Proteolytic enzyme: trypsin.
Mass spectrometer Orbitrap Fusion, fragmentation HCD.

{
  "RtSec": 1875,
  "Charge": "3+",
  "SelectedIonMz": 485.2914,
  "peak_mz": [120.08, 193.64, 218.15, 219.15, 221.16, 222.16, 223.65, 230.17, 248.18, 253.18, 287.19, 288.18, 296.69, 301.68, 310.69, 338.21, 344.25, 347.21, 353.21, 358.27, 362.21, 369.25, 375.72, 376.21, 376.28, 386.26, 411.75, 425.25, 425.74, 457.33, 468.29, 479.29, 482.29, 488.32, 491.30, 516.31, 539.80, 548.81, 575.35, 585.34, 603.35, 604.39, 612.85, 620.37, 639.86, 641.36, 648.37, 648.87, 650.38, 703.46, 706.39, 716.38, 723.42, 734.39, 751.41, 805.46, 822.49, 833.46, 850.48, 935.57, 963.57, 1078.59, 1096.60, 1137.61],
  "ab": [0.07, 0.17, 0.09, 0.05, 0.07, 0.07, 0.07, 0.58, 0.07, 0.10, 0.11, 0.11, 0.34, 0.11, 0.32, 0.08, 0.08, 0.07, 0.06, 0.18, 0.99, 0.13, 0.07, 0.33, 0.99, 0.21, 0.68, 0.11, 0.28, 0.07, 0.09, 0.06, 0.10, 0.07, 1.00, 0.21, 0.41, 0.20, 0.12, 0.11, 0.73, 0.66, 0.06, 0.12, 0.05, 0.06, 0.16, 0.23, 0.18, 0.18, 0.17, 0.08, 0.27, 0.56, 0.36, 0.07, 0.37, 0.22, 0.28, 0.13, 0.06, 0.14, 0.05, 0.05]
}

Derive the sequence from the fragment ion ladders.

The precursor's neutral mass is 1452.852 Da, given m/z 485.2914 and charge 3+.

From a start of water plus a proton (19.018), the y ions read from the C-terminal end:
y1 376.28: +357.26 = K(+229.16)
y2 491.30: +115.02 = D
y3 604.39: +113.09 = L/I
y4 703.46: +99.07 = V
From the end of the y ladder to the whole peptide (MH+): 750.40 = an open gap

Here is the b series, read from the N-terminus and starting from a proton (1.007):
b? 620.37: +619.36 = an open gap
b? 751.41: +131.04 = M
b? 850.48: +99.07 = V
b? 963.57: +113.09 = L/I
b? 1078.59: +115.02 = D
MH+ - H2O - last b ion: 357.26 = K(+229.16)

The steps fix <gap 619.36>MVLDK[TMT6plex], where a mass stands for residues that they leave open. L stands for leucine or isoleucine, which have the same mass.

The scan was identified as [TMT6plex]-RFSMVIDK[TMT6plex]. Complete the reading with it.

[TMT6plex]-RFS accounts for the 619.36 gap (calc. 619.364).
The peptide's calculated mass is 1452.853 Da.

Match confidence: near certain
Assigned peaks:
y1: 376.28
y2: 491.30
y3: 604.39
y4: 703.46
b1^2+: 193.64
b3: 620.37
b3^2+: 310.69
b4: 751.41
b4^2+: 376.21
b5: 850.48
b5^2+: 425.74
b6: 963.57
b6^2+: 482.29
b7: 1078.59
b7^2+: 539.80
y1-18: 358.27
b2-17: 516.31
b3-17: 603.35
b3-18^2+: 301.68
b4-17: 734.39
b5-17: 833.46
a4: 723.42
a5: 822.49
a6: 935.57
parent-18^3+: 479.29
immonium F: 120.08
whole tag: 230.17